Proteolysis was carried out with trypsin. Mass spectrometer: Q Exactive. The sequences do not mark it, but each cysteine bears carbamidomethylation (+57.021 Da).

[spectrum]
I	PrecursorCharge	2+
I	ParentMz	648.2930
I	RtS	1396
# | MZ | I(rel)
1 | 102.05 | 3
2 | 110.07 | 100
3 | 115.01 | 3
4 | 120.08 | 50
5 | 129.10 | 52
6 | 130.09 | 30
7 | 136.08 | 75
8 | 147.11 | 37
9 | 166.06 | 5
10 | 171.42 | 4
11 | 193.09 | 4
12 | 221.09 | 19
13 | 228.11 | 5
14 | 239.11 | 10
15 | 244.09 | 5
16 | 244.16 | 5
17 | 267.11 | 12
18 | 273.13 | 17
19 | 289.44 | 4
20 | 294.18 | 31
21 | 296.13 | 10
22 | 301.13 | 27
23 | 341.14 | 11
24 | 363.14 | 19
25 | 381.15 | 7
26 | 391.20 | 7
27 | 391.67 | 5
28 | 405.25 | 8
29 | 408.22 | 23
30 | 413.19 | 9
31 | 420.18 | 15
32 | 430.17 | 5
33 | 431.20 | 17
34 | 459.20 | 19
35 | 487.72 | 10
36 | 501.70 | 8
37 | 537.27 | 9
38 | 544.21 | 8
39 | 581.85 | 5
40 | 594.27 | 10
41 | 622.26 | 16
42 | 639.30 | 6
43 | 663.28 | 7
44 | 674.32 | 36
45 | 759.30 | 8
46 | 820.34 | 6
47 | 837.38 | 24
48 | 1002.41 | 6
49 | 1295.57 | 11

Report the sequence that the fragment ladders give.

The precursor appears at m/z 648.2930 with charge 2+; its neutral mass is 1294.571 Da.

Starting from water plus a proton (19.018), the y series reads from the C-terminus:
y1 147.11: +128.09 = K
y2 294.18: +147.07 = F
y3 408.22: +114.04 = N
y4 537.27: +129.05 = E
y5 674.32: +137.05 = H
y6 837.38: +163.06 = Y
Interval from the last y ion to the full peptide (MH+): 458.20 = residues not identified by this step

b-ion ladder, read starting at the N-terminus, from a single proton (1.007):
b2 221.09: +220.08 = a gap (could be G + Y, in either order)
b4 459.20: +238.11 = a gap (could be H + T, in either order)
b5 622.26: +163.06 = Y
b? 1002.41: +380.15 = residues not identified by this step
Last b ion to whole peptide (MH+, less water): 275.16 = a gap (could be F + K, in either order)

The steps fix (220.08 Da)(238.11 Da)YHENFK, where a mass stands for residues that they leave open.

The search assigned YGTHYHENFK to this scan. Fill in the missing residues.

- YG: calculated 220.085, observed 220.08
- TH: calculated 238.107, observed 238.11
Calculated mass 1294.573 Da; observed 1294.571 Da.

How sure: firm, 99%
Labelled peaks:
imm. H 110.07
imm. Y 136.08
y1-H2O 129.10
imm. F 120.08
y1 147.11
y5 674.32
y2 294.18
y1-NH3 130.09
internal-HY 301.13
y6 837.38
y3 408.22
b2 221.09
b4 459.20
internal-HEN-H2O 363.14
a4 431.20
internal-HY-CO 273.13
b5 622.26
internal-HE 267.11
parent 1295.57
y7 2+ 487.72
internal-TH 239.11
a5 594.27
internal-GTH 296.13
y4 537.27
internal-YHEN 544.21
b8 2+ 501.70
y3-NH3 391.20
internal-HEN 381.15
b8 1002.41
parent-H2O 2+ 639.30
internal-YHE 430.17
internal-EN 244.09
a2 193.09
imm. E 102.05